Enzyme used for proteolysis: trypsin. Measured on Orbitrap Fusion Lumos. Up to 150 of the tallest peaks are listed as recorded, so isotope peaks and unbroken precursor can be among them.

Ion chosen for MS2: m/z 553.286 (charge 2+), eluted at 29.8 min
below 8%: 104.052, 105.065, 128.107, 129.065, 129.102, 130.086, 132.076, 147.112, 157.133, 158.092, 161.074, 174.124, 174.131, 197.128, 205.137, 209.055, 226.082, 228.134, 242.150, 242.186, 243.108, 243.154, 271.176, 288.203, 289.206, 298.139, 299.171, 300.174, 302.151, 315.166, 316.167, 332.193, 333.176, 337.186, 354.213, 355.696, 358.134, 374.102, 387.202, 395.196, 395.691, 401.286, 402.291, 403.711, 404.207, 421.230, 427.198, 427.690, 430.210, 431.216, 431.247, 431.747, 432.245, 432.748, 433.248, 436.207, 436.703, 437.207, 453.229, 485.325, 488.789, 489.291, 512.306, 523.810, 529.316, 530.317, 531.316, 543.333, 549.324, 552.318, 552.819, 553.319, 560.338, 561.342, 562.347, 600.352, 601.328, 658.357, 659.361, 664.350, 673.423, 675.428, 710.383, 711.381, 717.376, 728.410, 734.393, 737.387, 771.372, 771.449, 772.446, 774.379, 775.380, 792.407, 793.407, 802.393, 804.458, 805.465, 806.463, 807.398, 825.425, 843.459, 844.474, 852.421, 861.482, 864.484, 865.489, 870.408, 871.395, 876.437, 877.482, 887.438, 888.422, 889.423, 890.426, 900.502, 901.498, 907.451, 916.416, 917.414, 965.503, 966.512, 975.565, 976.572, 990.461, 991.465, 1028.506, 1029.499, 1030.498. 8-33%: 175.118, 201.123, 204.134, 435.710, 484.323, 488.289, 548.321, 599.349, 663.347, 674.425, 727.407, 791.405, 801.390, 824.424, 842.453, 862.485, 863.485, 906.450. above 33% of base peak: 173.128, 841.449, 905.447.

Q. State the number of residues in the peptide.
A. Peptide length = 9 residues.

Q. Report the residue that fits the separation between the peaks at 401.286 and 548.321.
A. The spacing of 147.035 matches methionine (M) with oxidation, whose residue mass is 147.035.

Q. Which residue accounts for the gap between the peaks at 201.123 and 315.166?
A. The residue mass of asparagine (N) is 114.043, which matches the gap of 114.043.

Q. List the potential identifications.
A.
* SINQDM(+15.99)LLR - firm

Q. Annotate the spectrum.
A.
imm M: 104.052
y1-NH3: 158.092
a2: 173.128
a2 13C: 174.131
y1: 175.118
b2: 201.123
int IN: 228.134
int NQ: 243.108
y2-NH3: 271.176
y2: 288.203
y2 13C: 289.206
b3-NH3: 298.139
b3: 315.166
b3 13C: 316.167
int NQD: 358.134
y6-H2O(2+): 387.202
y3: 401.286
y3 13C: 402.291
y7-CH4SO(2+): 421.230
y7(2+): 453.229
y4-CH4SO: 484.323
y4-CH4SO 13C: 485.325
y4: 548.321
y4 13C: 549.324
y5-CH4SO: 599.349
y5-CH4SO 13C: 600.352
y5: 663.347
y5 13C: 664.350
y6-CH4SO: 727.407
y6-CH4SO 13C: 728.410
y6-NH3: 774.379
y6-NH3 13C: 775.380
y6: 791.405
y6 13C: 792.407
y6 13C2: 793.407
y7-CH4SO: 841.449
y7-CH4SO 13C: 842.453
y7-CH4SO 13C2: 843.459
y7-H2O: 887.438
y7-NH3: 888.422
y7-NH3 13C: 889.423
y7-NH3 13C2: 890.426
y7: 905.447
y7 13C: 906.450
y7 13C2: 907.451
Probable second peptide in the scan: GALGMLKVEGK/2 at m/z 551.82, with b2 129.065, y1 147.112, y2 204.134, b3 242.150, b4 299.171, y3 333.176, b5 430.210, y4 432.245, y5 560.338, y6 673.423, y7 804.458, y8 861.482